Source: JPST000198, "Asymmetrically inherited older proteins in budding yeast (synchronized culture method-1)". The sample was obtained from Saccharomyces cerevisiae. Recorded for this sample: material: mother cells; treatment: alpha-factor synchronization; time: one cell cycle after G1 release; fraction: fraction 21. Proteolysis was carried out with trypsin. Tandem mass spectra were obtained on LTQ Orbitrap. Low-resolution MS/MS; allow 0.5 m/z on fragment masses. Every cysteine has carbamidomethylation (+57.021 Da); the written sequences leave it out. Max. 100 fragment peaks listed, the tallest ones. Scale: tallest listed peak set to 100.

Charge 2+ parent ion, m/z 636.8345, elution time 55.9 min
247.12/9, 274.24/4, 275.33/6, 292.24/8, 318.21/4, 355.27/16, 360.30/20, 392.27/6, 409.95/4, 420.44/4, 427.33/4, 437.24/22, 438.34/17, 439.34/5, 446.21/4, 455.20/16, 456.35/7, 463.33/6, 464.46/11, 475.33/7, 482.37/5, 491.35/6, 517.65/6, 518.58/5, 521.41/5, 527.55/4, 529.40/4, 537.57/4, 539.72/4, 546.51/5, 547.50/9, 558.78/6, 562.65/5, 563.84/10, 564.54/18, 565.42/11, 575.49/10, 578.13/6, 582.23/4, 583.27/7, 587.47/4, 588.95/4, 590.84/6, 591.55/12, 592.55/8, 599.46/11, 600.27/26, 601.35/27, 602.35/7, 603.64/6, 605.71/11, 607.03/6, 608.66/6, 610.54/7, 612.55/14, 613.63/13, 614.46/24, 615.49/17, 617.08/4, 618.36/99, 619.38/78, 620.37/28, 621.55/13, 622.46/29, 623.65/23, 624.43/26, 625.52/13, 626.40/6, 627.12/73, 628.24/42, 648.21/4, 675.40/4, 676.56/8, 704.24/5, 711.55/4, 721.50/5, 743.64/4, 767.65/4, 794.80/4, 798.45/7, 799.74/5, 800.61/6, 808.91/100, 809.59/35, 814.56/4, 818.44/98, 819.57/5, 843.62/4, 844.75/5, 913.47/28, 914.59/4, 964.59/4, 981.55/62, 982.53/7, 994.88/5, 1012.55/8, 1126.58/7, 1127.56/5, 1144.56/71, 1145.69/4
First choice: KYYPVFDVNK (prob. 99%)
PTMs: none | Formula: C62H89N13O16 | Monoisotopic mass: 1271.6550 Da | Precursor mass error: -0.5 ppm | Matched intensity: 29% | Cleavages seen: 8 of 9 | Protein match: DNA repair and recombination protein RDH54 (RDH54, P38086) | Location: 260-269 | Taxon: Saccharomyces cerevisiae
Peaks accounted for: 818.44 (y7); 1144.56 (y9); 981.55 (y8); 622.46 (y5); 913.47 (b7); 437.24 (b3-H2O); 360.30 (y3); 455.20 (b3); 563.84 (b9(2+) or y9-H2O(2+)); 1012.55 (b8); 292.24 (b2); 475.33 (y4); 982.53 (y8 isotope); 798.45 (b6); 819.57 (y7 isotope); 721.50 (y6); 427.33 (a3); 274.24 (b2-H2O); 1145.69 (y9 isotope); 964.59 (y8-NH3); 914.59 (b7 isotope)